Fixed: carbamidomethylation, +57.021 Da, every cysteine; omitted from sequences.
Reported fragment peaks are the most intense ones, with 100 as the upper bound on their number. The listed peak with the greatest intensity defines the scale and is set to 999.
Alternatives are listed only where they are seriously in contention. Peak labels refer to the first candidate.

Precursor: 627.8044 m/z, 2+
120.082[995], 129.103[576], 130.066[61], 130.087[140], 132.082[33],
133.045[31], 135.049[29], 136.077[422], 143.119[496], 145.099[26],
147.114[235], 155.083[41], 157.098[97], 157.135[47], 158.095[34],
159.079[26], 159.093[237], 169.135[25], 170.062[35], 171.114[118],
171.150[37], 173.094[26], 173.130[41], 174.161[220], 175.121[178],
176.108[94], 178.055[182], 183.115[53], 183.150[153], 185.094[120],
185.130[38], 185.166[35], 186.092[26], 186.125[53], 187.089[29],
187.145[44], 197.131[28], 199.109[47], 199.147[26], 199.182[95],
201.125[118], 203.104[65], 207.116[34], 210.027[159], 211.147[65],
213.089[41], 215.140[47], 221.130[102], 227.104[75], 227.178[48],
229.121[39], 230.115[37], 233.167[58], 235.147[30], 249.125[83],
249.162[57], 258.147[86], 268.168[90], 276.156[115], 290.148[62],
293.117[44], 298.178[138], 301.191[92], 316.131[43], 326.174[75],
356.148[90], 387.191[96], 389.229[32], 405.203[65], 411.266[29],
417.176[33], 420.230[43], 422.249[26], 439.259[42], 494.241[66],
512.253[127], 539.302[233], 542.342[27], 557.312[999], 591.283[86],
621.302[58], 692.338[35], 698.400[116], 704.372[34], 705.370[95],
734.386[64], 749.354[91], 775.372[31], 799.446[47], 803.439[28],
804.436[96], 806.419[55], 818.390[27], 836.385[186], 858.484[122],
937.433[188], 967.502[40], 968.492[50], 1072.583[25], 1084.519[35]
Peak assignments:
| m/z | ion |
|---|---|
| 147.114 | y1 |
| 276.156 | y2 |
| 405.203 | y3 |
| 591.283 | y4 |
| 692.338 | y5 |
| 749.354 | y6 |
| 836.385 | y7 |
| 937.433 | y8 |
| 171.114 | b2 |
| 129.103 | y1-H2O |
| 130.087 | y1-NH3 |
| 258.147 | y2-H2O |
| 387.191 | y3-H2O |
| 143.119 | a2 |
| 120.082 | immonium F |
| 159.093 | immonium W |
Best hit: GIFTSGTWEEK - firm, 99%
Modifications: none
Chemical formula: C57H83N13O19
Precursor error: +1.1 ppm
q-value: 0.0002
Organism: Homo sapiens
Precursor neutral mass: 1253.594 Da

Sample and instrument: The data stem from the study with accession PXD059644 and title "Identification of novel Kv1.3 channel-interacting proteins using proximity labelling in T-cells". Biological source: Homo sapiens. Recorded for this sample: strain: Jurkat clone E6-1; material: cells; medium: RPMI-1640 with 10% FBS. Enzyme used for proteolysis: trypsin. The experiment used Q Exactive as its mass spectrometer. The software merged each recognised isotope cluster into one peak at charge 1.